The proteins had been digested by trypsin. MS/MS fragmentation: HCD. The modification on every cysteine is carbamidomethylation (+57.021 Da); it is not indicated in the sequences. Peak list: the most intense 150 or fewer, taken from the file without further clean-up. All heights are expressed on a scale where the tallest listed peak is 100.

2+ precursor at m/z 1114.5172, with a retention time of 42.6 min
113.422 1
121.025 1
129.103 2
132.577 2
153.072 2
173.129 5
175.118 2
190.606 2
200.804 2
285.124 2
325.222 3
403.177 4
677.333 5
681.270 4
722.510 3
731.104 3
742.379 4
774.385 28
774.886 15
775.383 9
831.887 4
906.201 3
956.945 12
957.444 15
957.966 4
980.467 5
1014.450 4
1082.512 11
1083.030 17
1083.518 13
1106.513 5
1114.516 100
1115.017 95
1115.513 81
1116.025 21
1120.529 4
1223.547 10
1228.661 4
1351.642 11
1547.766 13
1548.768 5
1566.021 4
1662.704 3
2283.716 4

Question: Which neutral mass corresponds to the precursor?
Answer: It comes to 2227.020 Da, via (m/z − 1.00728) × 2.

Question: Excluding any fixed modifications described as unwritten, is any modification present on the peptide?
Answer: Yes, this peptide has oxidation on M18.

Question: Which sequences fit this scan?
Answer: TVDSYDPVKDQWTSVANM[+15.9949]R
Match confidence: firm

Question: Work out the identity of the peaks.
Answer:
173.129  a_2
175.118  y_1
325.222  int(PVK)
403.177  b_4
681.270  b_6
774.385  y_13(2+)
774.886  y_13(2+)+i
775.383  y_13(2+)+2i
831.887  y_14(2+)
956.945  y_16(2+)
957.444  y_16(2+)+i
980.467  y_8
1014.450  y_17(2+)
1082.512  p-64(2+)
1114.516  p(2+)
1115.017  p(2+)+i
1115.513  p(2+)+2i
1116.025  p(2+)+3i
1120.529  b_10
1223.547  y_10
1351.642  y_11
1547.766  y_13
1548.768  y_13+i

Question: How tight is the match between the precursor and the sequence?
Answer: Using the theoretical m/z of 1114.5181, one obtains an error of -0.8 ppm.